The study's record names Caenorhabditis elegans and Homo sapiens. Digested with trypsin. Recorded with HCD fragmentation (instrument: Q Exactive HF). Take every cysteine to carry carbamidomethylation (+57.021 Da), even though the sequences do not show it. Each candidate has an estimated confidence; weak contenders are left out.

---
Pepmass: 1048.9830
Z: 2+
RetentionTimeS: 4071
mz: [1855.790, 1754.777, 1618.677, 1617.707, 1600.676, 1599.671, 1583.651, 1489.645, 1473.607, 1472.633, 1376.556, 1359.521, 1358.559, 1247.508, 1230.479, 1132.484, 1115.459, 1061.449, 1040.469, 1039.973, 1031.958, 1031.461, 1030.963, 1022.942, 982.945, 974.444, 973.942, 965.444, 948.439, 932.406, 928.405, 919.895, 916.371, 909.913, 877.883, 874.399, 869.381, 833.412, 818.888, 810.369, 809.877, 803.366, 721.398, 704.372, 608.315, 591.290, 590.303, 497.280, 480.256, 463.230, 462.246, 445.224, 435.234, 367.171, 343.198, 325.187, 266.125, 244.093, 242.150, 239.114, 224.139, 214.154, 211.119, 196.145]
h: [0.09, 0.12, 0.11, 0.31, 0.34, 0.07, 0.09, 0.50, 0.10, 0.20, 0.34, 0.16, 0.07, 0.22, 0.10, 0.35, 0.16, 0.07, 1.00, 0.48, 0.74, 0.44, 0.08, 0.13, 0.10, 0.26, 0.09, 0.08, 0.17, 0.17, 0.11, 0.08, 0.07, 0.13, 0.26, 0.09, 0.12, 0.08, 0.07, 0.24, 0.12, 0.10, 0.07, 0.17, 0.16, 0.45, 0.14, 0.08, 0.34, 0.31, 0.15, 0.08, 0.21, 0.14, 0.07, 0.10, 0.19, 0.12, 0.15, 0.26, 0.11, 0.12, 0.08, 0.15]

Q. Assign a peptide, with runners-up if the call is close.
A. QLTHQLEDAEERADQAEN (confidence 99%)

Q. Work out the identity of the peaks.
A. 1040.469 (p-17^2); 1489.645 (y13); 1039.973 (p-18^2); 591.290 (b5-17); 1132.484 (y10); 1600.676 (y14-17); 1376.556 (y12); 480.256 (b4); 463.230 (b4-17); 1617.707 (y14); 239.114 (internal TH); 877.883 (y15^2); 974.444 (b17-17^2); 810.369 (b14-17^2); 1247.508 (y11); 266.125 (internal HQ); 948.439 (b8-17); 932.406 (y8); 704.372 (b6-17); 1359.521 (y12-17); 1115.459 (y10-17); 608.315 (b5); 462.246 (b4-18); 242.150 (b2); 367.171 (internal THQ); 590.303 (b5-18); 909.913 (b16-17^2); 214.154 (a2); 244.093 (y2-18); 809.877 (b14-18^2); 1754.777 (y15); 224.139 (b2-18); 928.405 (y16^2); 325.187 (b3-18); 982.945 (b17^2); 803.366 (y7); 1230.479 (y11-17); 1855.790 (y16); 973.942 (b17-18^2); 874.399 (b15-17^2); 833.412 (b7-17); 211.119 (internal TH-28); 919.895 (y16-17^2); 1358.559 (y12-18); 721.398 (b6); 1061.449 (y9); 818.888 (b14^2); 343.198 (b3); 1599.671 (y14-18)

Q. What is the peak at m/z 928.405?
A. The ion y16^2 gives the peak at m/z 928.405; it corresponds to the last 16 residues (THQLEDAEERADQAEN), charge 2+.